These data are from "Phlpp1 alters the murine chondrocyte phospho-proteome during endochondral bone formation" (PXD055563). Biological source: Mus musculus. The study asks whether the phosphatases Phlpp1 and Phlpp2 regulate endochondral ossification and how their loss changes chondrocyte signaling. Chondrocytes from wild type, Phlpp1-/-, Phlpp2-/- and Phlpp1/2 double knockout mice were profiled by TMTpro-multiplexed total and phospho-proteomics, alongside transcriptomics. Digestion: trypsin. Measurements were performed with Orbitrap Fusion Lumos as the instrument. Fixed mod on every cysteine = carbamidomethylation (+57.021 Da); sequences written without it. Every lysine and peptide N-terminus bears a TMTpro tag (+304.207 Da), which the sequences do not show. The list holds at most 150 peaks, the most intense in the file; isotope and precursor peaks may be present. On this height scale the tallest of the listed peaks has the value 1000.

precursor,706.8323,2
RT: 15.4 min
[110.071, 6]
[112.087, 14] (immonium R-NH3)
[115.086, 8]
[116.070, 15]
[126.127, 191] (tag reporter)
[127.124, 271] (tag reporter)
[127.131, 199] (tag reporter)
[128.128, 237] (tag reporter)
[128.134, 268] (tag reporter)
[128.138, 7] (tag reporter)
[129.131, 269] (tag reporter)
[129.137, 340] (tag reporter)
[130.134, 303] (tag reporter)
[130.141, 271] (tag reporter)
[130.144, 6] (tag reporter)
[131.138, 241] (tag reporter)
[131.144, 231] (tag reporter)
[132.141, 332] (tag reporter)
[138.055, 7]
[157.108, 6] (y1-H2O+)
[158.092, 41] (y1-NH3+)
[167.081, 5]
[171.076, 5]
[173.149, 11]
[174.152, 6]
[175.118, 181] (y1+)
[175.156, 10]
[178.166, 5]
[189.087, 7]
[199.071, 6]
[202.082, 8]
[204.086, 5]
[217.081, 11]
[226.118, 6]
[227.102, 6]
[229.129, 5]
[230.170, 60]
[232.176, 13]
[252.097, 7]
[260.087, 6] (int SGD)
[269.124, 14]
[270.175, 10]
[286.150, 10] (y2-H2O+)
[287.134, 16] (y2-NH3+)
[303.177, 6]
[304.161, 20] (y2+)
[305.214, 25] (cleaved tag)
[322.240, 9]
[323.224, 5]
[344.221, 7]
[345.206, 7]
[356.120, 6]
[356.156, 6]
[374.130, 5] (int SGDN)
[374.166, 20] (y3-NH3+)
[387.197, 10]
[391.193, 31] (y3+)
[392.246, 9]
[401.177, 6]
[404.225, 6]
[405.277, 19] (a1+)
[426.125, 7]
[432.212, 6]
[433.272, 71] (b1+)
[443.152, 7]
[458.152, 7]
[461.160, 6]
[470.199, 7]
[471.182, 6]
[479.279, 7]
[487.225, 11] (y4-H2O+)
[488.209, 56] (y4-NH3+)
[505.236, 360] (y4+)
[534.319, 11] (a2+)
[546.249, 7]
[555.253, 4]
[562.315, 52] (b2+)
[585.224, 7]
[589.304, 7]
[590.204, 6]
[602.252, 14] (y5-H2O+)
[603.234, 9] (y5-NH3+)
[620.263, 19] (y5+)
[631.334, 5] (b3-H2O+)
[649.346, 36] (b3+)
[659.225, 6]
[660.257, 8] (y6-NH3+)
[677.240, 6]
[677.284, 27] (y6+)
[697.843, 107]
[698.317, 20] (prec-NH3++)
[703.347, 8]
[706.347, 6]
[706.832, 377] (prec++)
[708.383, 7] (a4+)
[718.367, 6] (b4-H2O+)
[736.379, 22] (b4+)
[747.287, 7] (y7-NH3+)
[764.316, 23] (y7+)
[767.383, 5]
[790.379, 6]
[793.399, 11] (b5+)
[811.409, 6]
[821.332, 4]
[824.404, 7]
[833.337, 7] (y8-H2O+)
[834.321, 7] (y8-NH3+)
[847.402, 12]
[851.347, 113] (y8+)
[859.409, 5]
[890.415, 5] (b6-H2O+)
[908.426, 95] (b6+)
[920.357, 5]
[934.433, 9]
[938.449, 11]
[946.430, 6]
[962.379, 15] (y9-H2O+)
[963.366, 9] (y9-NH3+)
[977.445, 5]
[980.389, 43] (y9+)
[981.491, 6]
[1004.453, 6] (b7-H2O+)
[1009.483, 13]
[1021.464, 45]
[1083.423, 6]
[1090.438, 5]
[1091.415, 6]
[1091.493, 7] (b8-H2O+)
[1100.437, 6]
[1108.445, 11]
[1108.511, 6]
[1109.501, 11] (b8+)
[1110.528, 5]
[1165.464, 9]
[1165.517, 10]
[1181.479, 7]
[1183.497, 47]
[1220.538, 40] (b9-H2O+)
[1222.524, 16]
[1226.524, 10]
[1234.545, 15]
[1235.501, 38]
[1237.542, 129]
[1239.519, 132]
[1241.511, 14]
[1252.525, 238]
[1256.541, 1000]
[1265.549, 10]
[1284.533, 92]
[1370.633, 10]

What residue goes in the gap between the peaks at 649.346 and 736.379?
Observed difference: 87.033. Matching residue: serine (S). Residue mass: 87.032.

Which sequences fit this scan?
QESSGDNSER
Match confidence: 0.99

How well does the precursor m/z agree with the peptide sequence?
theoretical_mz=706.8323; error=0.0 ppm.